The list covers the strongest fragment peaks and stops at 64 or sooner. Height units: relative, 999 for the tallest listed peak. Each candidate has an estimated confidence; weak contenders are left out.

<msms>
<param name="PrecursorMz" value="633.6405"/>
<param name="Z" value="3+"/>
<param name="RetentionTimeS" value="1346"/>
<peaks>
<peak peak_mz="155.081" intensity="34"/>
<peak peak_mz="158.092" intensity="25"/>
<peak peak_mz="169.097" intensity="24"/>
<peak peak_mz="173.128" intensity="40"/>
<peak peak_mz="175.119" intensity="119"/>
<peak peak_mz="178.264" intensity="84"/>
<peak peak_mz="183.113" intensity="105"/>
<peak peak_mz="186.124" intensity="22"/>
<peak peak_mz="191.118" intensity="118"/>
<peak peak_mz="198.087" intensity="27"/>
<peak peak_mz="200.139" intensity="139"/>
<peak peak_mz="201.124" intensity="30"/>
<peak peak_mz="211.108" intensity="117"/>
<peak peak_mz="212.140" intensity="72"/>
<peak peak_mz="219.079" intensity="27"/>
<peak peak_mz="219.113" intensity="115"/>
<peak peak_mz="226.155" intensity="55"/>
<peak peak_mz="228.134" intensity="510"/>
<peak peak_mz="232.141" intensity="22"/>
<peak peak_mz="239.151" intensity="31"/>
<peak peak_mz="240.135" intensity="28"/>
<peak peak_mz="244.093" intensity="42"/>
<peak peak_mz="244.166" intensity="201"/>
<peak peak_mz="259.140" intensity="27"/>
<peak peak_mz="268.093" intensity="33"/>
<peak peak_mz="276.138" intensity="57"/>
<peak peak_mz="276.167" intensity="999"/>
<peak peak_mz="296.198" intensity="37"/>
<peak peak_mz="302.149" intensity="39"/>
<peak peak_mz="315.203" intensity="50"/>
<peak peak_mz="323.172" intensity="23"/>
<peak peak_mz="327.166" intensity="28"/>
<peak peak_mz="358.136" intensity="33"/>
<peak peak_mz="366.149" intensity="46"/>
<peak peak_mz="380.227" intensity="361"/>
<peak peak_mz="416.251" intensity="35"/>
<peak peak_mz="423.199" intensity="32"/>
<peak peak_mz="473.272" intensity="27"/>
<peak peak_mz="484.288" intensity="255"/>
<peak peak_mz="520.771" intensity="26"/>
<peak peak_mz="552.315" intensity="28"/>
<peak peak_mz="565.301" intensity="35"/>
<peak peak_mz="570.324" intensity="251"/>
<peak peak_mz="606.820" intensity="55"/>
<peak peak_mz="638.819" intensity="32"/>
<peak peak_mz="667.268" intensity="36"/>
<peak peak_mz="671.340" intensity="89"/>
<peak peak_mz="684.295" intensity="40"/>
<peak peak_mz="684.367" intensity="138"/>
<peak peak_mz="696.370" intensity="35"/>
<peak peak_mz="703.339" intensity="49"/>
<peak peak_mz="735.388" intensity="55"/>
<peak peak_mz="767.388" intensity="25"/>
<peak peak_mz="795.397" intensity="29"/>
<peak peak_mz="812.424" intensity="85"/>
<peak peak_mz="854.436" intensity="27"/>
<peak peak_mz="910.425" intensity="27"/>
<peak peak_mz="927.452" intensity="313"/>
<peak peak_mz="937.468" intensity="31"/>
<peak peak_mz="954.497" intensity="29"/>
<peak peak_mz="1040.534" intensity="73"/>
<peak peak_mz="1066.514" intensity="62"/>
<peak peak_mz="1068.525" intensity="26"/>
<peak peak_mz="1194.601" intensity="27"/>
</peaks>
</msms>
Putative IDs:
- FAM(+15.99)KEM(+15.99)GTPDVRIDTR [99%]
Modified residues: oxidation on M3 and oxidation on M6; Formula: C79H131N23O27S2; Monoisotopic mass: 1897.9026 Da; Precursor error: -1.6 ppm; Matched intensity: 44%; Bonds covered: 8 of 15; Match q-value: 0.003; Precursor neutral mass: 1897.900 Da
Identified fragments: 175.119 y1, 276.167 y2, 380.227 y6²⁺, 565.301 y10²⁺, 638.819 y11²⁺, 703.339 y12²⁺, 767.388 y13²⁺, 219.113 b2, 366.149 b3, 158.092 y1-NH3, 259.140 y2-NH3, 954.497 y8-NH3, 606.820 y11-CH4SO²⁺, 671.340 y12-CH4SO²⁺, 735.388 y13-CH4SO²⁺, 302.149 b3-CH4SO, 191.118 a2, 484.288 DVRI internal, 696.370 PDVRID internal

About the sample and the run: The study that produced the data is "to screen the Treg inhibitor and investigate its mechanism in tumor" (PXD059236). The origin of the sample is Homo sapiens. The sample: strain: HEK293T expressing RUNX1-Clu-Myc; genotype: overexpression of RUNX1-Clu-Myc; treatment: MG132 then Lanatoside C; dose: MG132 5 µM; time: MG132 1 h, then Lanatoside C 6 h. Proteolytic enzyme: trypsin. MS instrument: Orbitrap Fusion Lumos | fragmentation: HCD.